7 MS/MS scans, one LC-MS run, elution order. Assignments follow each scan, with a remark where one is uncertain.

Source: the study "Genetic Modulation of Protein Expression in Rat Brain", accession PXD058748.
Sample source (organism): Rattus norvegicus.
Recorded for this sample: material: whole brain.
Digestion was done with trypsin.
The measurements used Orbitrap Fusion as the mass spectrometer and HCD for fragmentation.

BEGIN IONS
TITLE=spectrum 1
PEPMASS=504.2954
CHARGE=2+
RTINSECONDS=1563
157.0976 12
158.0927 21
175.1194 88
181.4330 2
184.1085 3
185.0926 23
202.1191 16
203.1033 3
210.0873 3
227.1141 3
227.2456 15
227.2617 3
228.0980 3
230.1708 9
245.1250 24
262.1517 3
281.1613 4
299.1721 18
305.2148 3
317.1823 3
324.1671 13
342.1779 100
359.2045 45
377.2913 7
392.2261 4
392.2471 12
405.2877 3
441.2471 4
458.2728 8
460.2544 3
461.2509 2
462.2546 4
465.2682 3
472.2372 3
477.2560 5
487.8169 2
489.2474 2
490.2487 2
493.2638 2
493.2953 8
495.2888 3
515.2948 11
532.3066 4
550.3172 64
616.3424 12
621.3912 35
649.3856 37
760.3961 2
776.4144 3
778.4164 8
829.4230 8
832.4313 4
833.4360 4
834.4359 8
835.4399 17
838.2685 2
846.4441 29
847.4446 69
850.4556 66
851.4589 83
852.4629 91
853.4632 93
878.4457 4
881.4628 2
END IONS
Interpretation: (+304.21)-STGVPSR
Confidence: confident, 99%
Modified residues: a TMTpro tag on the N-terminus
Elemental formula: C36[13C]7H75N11[15N]2O14
Residues whose order the peaks leave open: none
Peak assignments: 342.1779 (y3-NH3); 175.1194 (y1); 550.3172 (b3); 359.2045 (y3); 649.3856 (b4); 621.3912 (a4); 245.1250 (y2-NH3); 158.0927 (y1-NH3); 392.2471 (b1); 616.3424 (y6); 515.2948 (y5); 493.2953 (b2); 458.2728 (y4); 532.3066 (b3-H2O); 441.2471 (y4-NH3); 305.2148 (whole tag); 262.1517 (y2); 495.2888 (precursor-H2O++)

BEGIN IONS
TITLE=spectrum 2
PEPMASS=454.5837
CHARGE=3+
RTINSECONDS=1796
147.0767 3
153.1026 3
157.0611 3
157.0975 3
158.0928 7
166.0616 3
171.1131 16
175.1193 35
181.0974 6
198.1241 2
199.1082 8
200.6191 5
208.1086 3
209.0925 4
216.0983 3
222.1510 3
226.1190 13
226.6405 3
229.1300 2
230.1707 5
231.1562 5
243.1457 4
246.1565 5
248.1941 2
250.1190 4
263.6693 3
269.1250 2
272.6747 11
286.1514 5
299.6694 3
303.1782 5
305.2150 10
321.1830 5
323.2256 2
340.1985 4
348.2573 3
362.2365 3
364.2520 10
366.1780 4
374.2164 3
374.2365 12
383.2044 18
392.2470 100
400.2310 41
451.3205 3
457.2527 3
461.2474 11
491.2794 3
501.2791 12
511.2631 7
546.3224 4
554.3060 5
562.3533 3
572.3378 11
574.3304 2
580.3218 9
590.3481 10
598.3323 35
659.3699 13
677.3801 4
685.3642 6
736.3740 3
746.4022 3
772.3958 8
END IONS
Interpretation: (+304.21)-SPTSSPTPQR
Confidence: confident, 99%
Modified residues: a TMTpro tag on the N-terminus
Elemental formula: C51[13C]7H97N15[15N]2O20
Organism: Rattus norvegicus
Residues whose order the peaks leave open: P2-T3
Peak assignments: 392.2470 (b1); 400.2310 (y3); 175.1193 (y1); 598.3323 (y5); 383.2044 (y3-NH3); 171.1131 (internal PT-CO); 226.1190 (internal PQ); 659.3699 (b4-H2O); 501.2791 (y4); 572.3378 (b3-H2O); 305.2150 (whole tag); 590.3481 (b3); 364.2520 (a1); 580.3218 (y5-H2O); 199.1082 (internal PT); 772.3958 (y7); 158.0928 (y1-NH3); 181.0974 (internal PT-H2O); 685.3642 (y6); 286.1514 (y2-NH3); 200.6191 (y3++); 303.1782 (y2); 677.3801 (b4); 299.6694 (y5++); 562.3533 (a3); 746.4022 (b5-H2O); 198.1241 (internal PQ-CO)

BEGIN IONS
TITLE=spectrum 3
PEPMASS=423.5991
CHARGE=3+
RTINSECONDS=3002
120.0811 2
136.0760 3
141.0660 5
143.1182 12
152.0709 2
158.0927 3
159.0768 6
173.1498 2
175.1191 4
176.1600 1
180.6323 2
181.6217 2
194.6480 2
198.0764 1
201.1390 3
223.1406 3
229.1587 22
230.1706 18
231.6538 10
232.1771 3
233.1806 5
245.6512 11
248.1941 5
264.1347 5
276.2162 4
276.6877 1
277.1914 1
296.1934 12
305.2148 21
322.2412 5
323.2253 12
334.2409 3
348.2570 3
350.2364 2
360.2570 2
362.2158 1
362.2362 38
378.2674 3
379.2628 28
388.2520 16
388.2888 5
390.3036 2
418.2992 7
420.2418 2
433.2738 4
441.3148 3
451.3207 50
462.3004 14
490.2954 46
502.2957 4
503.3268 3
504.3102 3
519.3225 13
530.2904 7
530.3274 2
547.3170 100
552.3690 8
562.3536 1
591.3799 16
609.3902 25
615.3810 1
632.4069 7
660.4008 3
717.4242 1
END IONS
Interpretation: (+304.21)-GQGIGTK(+304.21)
Confidence: confident, 98%
Modified residues: a TMTpro tag on the N-terminus and a TMTpro tag on K7
Elemental formula: C43[13C]14H99N11[15N]4O16
Organism: Rattus norvegicus
Residues whose order the peaks leave open: none
Peak assignments: 547.3170 (b3); 451.3207 (y1); 490.2954 (b2); 362.2362 (b1); 609.3902 (y3); 305.2148 (whole tag); 591.3799 (y3-H2O); 462.3004 (a2); 519.3225 (a3); 296.1934 (y3-H2O++); 552.3690 (y2); 530.2904 (b3-NH3); 632.4069 (a4); 159.0768 (internal GT); 141.0660 (internal GT-H2O); 660.4008 (b4); 334.2409 (a1); 717.4242 (b5); 276.6877 (y2++)

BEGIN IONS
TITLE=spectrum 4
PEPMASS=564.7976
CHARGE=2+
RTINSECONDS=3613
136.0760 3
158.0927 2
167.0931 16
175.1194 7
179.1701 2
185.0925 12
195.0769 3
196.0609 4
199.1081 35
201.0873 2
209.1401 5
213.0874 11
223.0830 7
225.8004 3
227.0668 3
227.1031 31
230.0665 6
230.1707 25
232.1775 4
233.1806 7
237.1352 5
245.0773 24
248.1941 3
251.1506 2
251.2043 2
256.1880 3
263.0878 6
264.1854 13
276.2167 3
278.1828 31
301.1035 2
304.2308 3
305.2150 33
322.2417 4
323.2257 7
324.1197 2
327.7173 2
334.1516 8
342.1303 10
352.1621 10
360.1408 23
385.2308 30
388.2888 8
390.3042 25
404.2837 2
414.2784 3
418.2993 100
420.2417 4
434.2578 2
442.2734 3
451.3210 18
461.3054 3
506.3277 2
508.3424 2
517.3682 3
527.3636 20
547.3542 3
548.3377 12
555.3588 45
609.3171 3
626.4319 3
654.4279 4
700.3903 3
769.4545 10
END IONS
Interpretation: (+304.21)-IHVDEDP
Confidence: possible, 60%
Peak assignments: 418.2993 (b1); 555.3588 (b2); 305.2150 (whole tag); 385.2308 (b4++); 390.3042 (a1); 245.0773 (internal DE); 360.1408 (y3); 527.3636 (a2); 213.0874 (y2-H2O); 769.4545 (b4); 342.1303 (y3-H2O); 352.1621 (internal HVD); 209.1401 (internal HV-CO); 237.1352 (internal HV); 654.4279 (b3); 227.0668 (internal DE-H2O); 626.4319 (a3)

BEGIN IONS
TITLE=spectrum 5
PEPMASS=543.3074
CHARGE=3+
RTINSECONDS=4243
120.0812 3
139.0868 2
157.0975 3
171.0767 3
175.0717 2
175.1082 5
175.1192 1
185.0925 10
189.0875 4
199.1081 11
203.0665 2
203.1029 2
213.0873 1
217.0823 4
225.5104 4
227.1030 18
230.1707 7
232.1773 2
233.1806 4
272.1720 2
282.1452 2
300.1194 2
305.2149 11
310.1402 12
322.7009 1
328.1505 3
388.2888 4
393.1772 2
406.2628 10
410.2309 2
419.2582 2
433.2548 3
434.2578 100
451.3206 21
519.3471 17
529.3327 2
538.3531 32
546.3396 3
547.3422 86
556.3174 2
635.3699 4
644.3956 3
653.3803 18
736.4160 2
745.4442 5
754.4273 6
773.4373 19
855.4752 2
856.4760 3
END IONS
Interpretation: (+304.21)-EIPETTDSK(+304.21)
Confidence: confident, 99%
Modified residues: a TMTpro tag on the N-terminus and a TMTpro tag on K9
Elemental formula: C58[13C]14H120N12[15N]4O25
Organism: Rattus norvegicus
Residues whose order the peaks leave open: none
Peak assignments: 434.2578 (b1); 547.3422 (b2); 538.3531 (y2); 451.3206 (y1); 773.4373 (b4); 227.1030 (internal PE); 653.3803 (y3); 519.3471 (a2); 310.1402 (internal PET-H2O); 199.1081 (internal PE-CO); 305.2149 (whole tag); 185.0925 (internal TT-H2O); 406.2628 (a1); 754.4273 (y4); 175.1082 (internal TT-CO); 745.4442 (a4); 217.0823 (internal TD); 635.3699 (y3-H2O); 189.0875 (internal TD-CO); 328.1505 (internal PET); 856.4760 (b5-H2O); 644.3956 (b3); 203.1029 (internal TT); 203.0665 (internal DS); 175.0717 (internal DS-CO); 855.4752 (y5); 529.3327 (b2-H2O); 736.4160 (y4-H2O)

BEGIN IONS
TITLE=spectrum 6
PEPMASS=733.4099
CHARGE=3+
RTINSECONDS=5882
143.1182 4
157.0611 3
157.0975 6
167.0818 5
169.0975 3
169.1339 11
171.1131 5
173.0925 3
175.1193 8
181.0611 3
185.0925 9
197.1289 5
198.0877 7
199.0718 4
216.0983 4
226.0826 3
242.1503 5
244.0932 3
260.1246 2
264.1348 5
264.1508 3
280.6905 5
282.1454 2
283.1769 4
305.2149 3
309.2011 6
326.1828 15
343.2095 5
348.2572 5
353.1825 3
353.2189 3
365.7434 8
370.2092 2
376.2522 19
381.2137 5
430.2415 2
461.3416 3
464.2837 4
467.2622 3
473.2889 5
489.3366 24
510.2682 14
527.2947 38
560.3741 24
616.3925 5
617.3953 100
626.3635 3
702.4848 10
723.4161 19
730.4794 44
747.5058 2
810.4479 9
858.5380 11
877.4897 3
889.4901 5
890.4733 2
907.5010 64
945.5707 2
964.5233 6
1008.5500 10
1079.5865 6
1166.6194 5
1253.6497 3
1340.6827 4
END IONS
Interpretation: (+304.21)-ALAGLQSSSATPSPVPSPAR
Confidence: confident, 99%
Modified residues: a TMTpro tag on the N-terminus
Elemental formula: C89[13C]7H161N25[15N]2O31
Organism: Rattus norvegicus
Residues whose order the peaks leave open: P18-A19
Peak assignments: 617.3953 (b4); 907.5010 (y9); 730.4794 (b5); 527.2947 (y5); 489.3366 (b2); 560.3741 (b3); 723.4161 (y7); 376.2522 (b1); 326.1828 (y3-NH3); 510.2682 (y5-NH3); 858.5380 (b6); 169.1339 (internal PV-CO); 702.4848 (a5); 1008.5500 (y10); 810.4479 (y8); 185.0925 (internal PS); 175.1193 (y1); 198.0877 (internal QS-H2O); 1079.5865 (y11); 157.0975 (internal PS-CO); 343.2095 (y3); 197.1289 (internal PV); 264.1348 (internal PSP-H2O); 889.4901 (y9-H2O); 381.2137 (internal PSPV); 242.1503 (internal LQ); 167.0818 (internal PS-H2O); 1166.6194 (y12); 171.1131 (internal GL); 348.2572 (a1); 1340.6827 (y14); 216.0983 (internal QS); 143.1182 (internal GL-CO); 173.0925 (internal AT); 305.2149 (whole tag); 353.1825 (internal PSPA); 461.3416 (a2); 169.0975 (internal PA); 1253.6497 (y13); 264.1508 (y5++); 626.3635 (y6); 890.4733 (y9-NH3); 370.2092 (internal AGLQ); 945.5707 (b7); 430.2415 (y4); 282.1454 (internal PSP); 260.1246 (internal SAT)

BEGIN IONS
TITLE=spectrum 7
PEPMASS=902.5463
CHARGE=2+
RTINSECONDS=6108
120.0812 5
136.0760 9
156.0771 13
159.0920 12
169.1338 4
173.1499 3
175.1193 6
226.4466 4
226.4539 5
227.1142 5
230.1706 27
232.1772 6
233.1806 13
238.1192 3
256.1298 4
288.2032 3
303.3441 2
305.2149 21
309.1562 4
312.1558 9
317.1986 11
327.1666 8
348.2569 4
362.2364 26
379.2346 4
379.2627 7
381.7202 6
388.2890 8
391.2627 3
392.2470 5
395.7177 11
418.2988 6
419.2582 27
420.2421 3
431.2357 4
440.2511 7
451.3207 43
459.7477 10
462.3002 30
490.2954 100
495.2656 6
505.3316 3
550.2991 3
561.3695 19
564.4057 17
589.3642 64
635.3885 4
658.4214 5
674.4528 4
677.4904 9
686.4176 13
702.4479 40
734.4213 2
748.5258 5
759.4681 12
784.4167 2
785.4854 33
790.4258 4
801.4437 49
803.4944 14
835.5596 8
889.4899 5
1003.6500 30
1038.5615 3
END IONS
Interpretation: (+304.21)-GQPVDPASALLK(+304.21)
Confidence: confident, 98%
Modified residues: a TMTpro tag on the N-terminus and a TMTpro tag on K12
Elemental formula: C69[13C]14H140N16[15N]4O23
Organism: Rattus norvegicus
Residues whose order the peaks leave open: P3-V4, P6-A7
Peak assignments: 490.2954 (b2); 801.4437 (b5); 451.3207 (y1); 462.3002 (a2); 1003.6500 (y7); 362.2364 (b1); 305.2149 (whole tag); 564.4057 (y2); 686.4176 (b4); 677.4904 (y3); 312.1558 (internal PVD); 327.1666 (internal PASA); 835.5596 (y5); 440.2511 (internal PASAL); 748.5258 (y4); 658.4214 (a4); 256.1298 (internal PAS); 238.1192 (internal PAS-H2O); 1038.5615 (b8-H2O); 784.4167 (b5-NH3)